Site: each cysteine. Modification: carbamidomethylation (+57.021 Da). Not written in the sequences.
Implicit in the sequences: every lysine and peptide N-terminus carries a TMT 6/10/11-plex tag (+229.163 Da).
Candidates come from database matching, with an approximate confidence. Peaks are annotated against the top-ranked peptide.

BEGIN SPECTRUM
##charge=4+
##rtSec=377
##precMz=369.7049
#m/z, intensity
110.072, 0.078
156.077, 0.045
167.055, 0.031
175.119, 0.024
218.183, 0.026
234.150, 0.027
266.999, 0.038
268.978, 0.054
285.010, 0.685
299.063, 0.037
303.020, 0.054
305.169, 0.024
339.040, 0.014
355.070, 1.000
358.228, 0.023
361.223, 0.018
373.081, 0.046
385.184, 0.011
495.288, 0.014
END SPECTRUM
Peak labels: 175.119 -> y1+, 358.228 -> b1+, 495.288 -> b2+, 110.072 -> H immonium
Peptide: QHHLDPSSAVR [very likely, 90%]
Chemical formula: C60[13C]4H103N20[15N]O19
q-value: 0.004
From protein: Regulating synaptic membrane exocytosis protein 2 (Rims2, Q9JIS1)
Neutral mass: 1474.790 Da

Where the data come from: Taxon: Rattus norvegicus. The sample: material: adenohypophysis; multiplexed conditions: negative control and GnRH (gonadorelin) treated. Enzyme used for proteolysis: trypsin. The peptide ions were fragmented by HCD; the mass spectrometer was Q Exactive HF.